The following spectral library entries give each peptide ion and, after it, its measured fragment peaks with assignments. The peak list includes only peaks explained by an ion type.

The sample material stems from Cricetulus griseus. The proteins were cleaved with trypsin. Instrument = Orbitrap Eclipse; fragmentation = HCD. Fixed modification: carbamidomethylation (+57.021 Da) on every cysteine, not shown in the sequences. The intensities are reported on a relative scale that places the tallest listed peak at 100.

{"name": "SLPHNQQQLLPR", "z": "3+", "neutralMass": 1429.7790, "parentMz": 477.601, "moz": [173.129, 175.119, 201.124, 235.119, 255.146, 272.172, 349.163, 385.257, 498.341, 558.801, 567.314, 605.281, 607.329, 615.840, 626.400, 979.531, 996.560], "int": [100, 15, 24, 29, 8, 25, 6, 21, 30, 7, 21, 9, 16, 41, 22, 9, 24], "label": ["a2", "y1", "b2", "int(PH)", "y2-NH3", "y2", "int(PHN)", "y3", "y4", "y9-NH3++", "y9++", "int(PHNQQ)", "y10-NH3++", "y10++", "y5", "y8-NH3", "y8"]}
Confidence in the match: near certain, 99%

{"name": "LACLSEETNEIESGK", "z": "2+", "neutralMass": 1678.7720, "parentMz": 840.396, "moz": [147.113, 185.128, 204.135, 246.128, 274.122, 291.167, 345.160, 420.211, 533.296, 776.383, 831.404, 877.431, 1006.476, 1135.522, 1204.542, 1222.554, 1335.637, 1495.670], "int": [9, 11, 8, 35, 16, 19, 64, 26, 15, 10, 9, 26, 32, 35, 12, 100, 32, 9], "label": ["y1", "b2", "y2", "int(CL-CO)", "int(CL)", "y3", "b3", "y4", "y5", "y7", "precursor-H2O++", "y8", "y9", "y10", "y11-H2O", "y11", "y12", "y13"]}
Confidence in the match: near certain, 99%

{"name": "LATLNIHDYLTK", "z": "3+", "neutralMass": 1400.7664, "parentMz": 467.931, "moz": [129.102, 130.086, 136.076, 147.113, 157.134, 185.129, 187.144, 200.140, 215.139, 228.135, 248.161, 268.166, 329.182, 388.701, 502.264, 524.309, 558.807, 609.331, 635.844, 639.335, 644.849, 776.394, 889.478, 1003.520, 1116.604], "int": [54, 23, 27, 41, 100, 51, 70, 32, 38, 27, 40, 19, 26, 17, 55, 26, 46, 88, 62, 34, 68, 91, 37, 72, 15], "label": ["y1-H2O", "y1-NH3", "immonium Y", "y1", "a2", "b2", "int(TL-CO)", "int(LN-CO)", "int(TL)", "int(LN)", "y2", "b3-H2O", "int(TLN)", "y6++", "y8++", "y4", "y9++", "y10++", "y11-H2O++", "y5", "y11++", "y6", "y7", "y8", "y9"]}
Confidence in the match: near certain, 99%

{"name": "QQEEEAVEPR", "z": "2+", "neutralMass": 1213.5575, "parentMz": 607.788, "moz": [175.119, 272.172, 300.155, 401.214, 500.283, 571.322, 598.782, 829.402, 958.451], "int": [71, 56, 16, 26, 16, 33, 100, 17, 17], "label": ["y1", "y2", "int(EAV)", "y3", "y4", "y5", "precursor-H2O++", "y7", "y8"]}
Confidence in the match: near certain, 99%

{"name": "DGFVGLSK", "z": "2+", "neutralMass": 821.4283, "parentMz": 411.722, "moz": [120.081, 129.103, 130.087, 145.061, 147.113, 173.056, 216.135, 234.145, 320.125, 404.252, 419.197, 503.320, 650.389], "int": [100, 71, 28, 12, 90, 11, 10, 39, 15, 67, 20, 58, 13], "label": ["immonium F", "y1-H2O", "y1-NH3", "a2", "y1", "b2", "y2-H2O", "y2", "b3", "y4", "b4", "y5", "y6"]}
Confidence in the match: near certain, 99%